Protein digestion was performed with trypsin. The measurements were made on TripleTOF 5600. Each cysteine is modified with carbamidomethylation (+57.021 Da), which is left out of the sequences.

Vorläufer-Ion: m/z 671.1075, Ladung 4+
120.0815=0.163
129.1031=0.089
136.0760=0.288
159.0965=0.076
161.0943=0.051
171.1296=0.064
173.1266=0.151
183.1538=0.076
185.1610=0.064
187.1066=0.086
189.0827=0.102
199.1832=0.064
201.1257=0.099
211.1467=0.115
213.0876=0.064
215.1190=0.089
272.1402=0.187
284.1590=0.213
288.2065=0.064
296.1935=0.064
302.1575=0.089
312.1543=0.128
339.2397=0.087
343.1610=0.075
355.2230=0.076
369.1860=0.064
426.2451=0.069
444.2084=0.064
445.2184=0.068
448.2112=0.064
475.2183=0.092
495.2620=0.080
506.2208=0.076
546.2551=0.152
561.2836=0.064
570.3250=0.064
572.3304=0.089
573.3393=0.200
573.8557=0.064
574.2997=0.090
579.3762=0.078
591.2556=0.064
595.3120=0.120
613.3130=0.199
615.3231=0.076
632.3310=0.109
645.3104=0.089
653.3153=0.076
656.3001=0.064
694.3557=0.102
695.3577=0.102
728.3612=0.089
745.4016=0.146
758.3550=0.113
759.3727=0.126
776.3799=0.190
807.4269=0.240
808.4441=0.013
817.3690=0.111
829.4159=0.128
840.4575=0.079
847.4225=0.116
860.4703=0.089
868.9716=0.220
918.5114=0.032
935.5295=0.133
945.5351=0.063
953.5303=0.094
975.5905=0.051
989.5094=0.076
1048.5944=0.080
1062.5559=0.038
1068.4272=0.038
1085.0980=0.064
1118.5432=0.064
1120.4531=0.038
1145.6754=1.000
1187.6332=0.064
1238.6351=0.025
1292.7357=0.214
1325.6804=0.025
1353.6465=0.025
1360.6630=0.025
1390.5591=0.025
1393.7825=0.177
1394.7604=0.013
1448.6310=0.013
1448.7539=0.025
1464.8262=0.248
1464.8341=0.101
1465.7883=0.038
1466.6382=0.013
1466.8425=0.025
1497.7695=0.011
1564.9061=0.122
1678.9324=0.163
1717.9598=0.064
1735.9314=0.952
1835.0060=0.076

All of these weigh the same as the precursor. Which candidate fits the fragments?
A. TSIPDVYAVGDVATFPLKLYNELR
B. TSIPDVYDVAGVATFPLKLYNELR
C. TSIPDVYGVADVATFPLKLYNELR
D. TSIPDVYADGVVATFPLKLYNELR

Best fit: A
b and y ions that find a matching peak: 18 for A, 14 for B, 15 for C and 16 for D.

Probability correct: 99%
Assigned peaks:
ion	m/z
y9	1145.6754
y15	1735.9314
Imm-Y	136.0760
y12	1464.8262
y6	807.4269
y10	1292.7357
b3-H2O	284.1590
y9++	573.3393
b6	613.3130
b7	776.3799
y11	1393.7825
y14	1678.9324
Imm-F	120.0815
internal-PDVYA	546.2551
y7	935.5295
internal-PDV	312.1543
b8-H2O	829.4159
b6-H2O	595.3120
b8	847.4225
y5	694.3557
internal-SI	201.1257
y17++	953.5303
internal-PDVY	475.2183
internal-PLK	339.2397
y8	1048.5944
y16	1835.0060
internal-AVGD	343.1610
internal-PD	213.0876
y2	288.2065
b11	1118.5432
y15-H2O	1717.9598
a2	161.0943
y7-NH3	918.5114
y22-NH3++	1238.6351